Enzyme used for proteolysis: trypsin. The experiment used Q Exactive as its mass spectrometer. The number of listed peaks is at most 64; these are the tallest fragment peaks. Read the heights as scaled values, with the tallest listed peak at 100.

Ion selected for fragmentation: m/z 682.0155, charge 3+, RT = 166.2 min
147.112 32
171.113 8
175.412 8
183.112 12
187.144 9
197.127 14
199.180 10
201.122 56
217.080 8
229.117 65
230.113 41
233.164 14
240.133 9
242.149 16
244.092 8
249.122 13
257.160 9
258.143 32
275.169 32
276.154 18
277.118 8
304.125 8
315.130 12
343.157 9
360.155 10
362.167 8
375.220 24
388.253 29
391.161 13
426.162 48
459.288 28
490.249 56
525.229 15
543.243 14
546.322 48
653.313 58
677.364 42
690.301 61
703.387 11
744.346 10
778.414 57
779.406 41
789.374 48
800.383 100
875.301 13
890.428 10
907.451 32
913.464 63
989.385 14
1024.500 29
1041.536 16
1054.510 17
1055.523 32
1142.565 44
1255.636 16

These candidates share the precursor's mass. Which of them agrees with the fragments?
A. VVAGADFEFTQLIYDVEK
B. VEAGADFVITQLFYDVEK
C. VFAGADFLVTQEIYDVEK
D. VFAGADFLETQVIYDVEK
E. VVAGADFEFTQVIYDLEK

VEAGADFVITQLFYDVEK (B). Looking at matched b and y ions, we get 7 for A, 14 for B, 5 for C, 5 for D and 4 for E.

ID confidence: confident
Annotated peaks: {"y1": 147.112, "a2": 201.122, "b2": 229.117, "internal-TQ": 230.113, "internal-QL": 242.149, "internal-GAD": 244.092, "y2-H2O": 258.143, "y2": 276.154, "internal-AGAD": 315.130, "internal-DFV": 362.167, "y3": 375.220, "internal-GADF": 391.161, "internal-FYD": 426.162, "y4": 490.249, "b6-H2O": 525.229, "b6": 543.243, "y5": 653.313, "b7": 690.301, "b8": 789.374, "y6": 800.383, "y7": 913.464, "y8-NH3": 1024.500, "y8": 1041.536, "y9": 1142.565, "y10": 1255.636}
Likely interfering peptide: FGYTC[Methylthio]EQLFETMSALQK (3+, m/z 681.31): y2 275.169, y3 388.253, y4 459.288, y5 546.322, y6 677.364, y7 778.414, b7 875.301, y8 907.451